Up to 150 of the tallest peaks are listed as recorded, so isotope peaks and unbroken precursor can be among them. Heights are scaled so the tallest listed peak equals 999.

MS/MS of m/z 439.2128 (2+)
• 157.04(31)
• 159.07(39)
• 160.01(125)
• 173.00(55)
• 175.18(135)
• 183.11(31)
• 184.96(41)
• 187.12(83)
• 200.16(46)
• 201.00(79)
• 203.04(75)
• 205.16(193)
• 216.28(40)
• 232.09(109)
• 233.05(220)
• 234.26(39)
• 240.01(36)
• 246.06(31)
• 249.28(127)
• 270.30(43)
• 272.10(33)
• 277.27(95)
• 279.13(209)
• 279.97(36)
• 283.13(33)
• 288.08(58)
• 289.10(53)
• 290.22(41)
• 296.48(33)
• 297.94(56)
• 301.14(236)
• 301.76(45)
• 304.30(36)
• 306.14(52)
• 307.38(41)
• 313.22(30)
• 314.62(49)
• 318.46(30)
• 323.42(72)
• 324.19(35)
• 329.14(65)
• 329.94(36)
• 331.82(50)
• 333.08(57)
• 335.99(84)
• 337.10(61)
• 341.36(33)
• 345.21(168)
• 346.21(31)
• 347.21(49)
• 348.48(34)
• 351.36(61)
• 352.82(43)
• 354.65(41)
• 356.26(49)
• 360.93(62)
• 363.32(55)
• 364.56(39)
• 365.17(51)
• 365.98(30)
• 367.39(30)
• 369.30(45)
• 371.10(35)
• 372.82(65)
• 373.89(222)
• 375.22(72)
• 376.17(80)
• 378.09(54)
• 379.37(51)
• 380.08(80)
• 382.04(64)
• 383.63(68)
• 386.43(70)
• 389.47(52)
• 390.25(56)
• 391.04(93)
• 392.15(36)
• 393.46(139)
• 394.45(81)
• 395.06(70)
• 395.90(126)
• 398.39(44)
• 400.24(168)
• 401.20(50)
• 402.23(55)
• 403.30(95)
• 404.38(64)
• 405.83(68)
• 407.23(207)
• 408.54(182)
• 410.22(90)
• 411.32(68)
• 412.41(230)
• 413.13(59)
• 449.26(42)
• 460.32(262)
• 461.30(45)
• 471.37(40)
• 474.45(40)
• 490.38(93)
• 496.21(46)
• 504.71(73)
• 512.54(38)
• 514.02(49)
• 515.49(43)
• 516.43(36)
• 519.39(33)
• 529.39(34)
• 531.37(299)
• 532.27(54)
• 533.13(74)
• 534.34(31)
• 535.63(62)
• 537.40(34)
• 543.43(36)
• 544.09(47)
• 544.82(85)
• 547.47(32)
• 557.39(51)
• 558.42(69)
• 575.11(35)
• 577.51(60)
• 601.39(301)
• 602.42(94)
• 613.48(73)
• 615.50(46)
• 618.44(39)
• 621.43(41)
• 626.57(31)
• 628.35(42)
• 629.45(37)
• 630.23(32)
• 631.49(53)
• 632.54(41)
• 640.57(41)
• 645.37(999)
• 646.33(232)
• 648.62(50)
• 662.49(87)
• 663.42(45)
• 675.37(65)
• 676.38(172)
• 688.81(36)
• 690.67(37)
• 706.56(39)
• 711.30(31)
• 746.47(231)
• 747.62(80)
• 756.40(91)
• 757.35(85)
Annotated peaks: 175.18 y1; 205.16 a2; 232.09 y2; 233.05 b2; 329.14 b3-H2O; 345.21 y3; 347.21 b3; 373.89 y7^2; 400.24 b4-H2O; 460.32 y4; 461.30 y4 13C; 531.37 y5; 532.27 y5 13C; 645.37 y6; 746.47 y7; 747.62 y7 13C
Candidate: MTNADLGR, 99%
PTMs: none
Calculated monoisotopic mass: 876.4124 Da
Order taken from the database: none

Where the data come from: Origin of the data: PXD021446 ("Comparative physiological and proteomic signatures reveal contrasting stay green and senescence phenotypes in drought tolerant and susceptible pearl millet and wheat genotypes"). The study's record names Triticum aestivum and [Pennisetum] glaucum subsp. monodii. The sample: extract: total protein, SDS-PAGE pre-fractionated, in-gel tryptic digest. The digestion used trypsin. The spectra come from LTQ Orbitrap Elite, and fragmentation was by CID. The fragment scans are low resolution (about ±0.5 m/z).